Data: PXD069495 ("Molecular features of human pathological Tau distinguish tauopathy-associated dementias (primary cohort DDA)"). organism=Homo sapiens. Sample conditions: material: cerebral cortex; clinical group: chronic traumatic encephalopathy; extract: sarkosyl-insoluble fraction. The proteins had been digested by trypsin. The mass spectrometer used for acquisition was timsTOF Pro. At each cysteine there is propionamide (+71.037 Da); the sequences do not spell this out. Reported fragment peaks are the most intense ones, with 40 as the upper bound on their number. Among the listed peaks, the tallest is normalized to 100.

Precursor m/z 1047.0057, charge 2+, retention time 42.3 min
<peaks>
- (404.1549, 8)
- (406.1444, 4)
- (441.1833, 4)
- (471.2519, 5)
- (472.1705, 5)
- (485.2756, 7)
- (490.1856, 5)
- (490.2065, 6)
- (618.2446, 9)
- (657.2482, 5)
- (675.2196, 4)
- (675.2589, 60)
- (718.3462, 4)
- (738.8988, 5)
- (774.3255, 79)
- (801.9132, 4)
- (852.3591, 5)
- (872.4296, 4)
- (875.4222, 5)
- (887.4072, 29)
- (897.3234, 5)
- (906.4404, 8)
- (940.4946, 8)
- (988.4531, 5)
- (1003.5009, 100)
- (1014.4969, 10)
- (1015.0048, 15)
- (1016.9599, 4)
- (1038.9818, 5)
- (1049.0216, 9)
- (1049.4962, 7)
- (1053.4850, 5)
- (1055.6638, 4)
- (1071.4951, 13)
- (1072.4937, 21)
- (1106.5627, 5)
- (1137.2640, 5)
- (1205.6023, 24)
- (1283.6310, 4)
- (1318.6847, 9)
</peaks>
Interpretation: no confident match
Observed mass: 2091.997 Da